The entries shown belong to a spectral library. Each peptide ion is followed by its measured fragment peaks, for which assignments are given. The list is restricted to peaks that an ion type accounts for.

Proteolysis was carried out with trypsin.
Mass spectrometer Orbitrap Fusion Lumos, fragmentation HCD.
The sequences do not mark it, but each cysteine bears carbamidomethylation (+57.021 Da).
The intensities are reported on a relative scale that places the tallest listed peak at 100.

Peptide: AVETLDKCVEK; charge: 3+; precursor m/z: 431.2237
<pre>
[102.056, 9] = imm E
[129.103, 65] = y1-H2O
[130.087, 19] = y1-NH3
[143.119, 100] = a2
[147.113, 27] = y1
[171.114, 17] = b2
[201.124, 13] = internal VE-CO
[229.119, 9] = internal VE
[258.146, 10] = y2-H2O
[276.157, 8] = y2
[446.236, 10] = y7^2
[496.760, 19] = y8^2
[535.257, 10] = y4
[552.276, 37] = y9-H2O^2
[561.281, 20] = y9^2
[663.352, 12] = y5
[778.379, 21] = y6
[891.462, 11] = y7
</pre>
Estimated confidence: 99%

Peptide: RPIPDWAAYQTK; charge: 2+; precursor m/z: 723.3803
<pre>
[101.071, 21] = imm Q
[129.103, 80] = y1-H2O
[130.087, 30] = y1-NH3
[136.076, 100] = imm Y
[147.113, 57] = y1
[159.092, 15] = imm W
[207.113, 27] = internal AY-CO
[230.151, 18] = y2-H2O
[235.109, 18] = internal AY
[248.161, 74] = y2
[292.131, 18] = internal YQ
[358.210, 17] = y3-H2O
[359.194, 21] = y3-NH3
[367.247, 18] = b3
[376.221, 16] = y3
[539.285, 16] = y4
[579.328, 46] = b5
[714.379, 27] = p-H2O^2
[714.875, 42] = p-NH3^2
[836.444, 26] = b7
[907.481, 72] = b8
[1042.556, 19] = a9
[1070.546, 41] = b9
[1198.604, 26] = b10
</pre>
Estimated confidence: 99%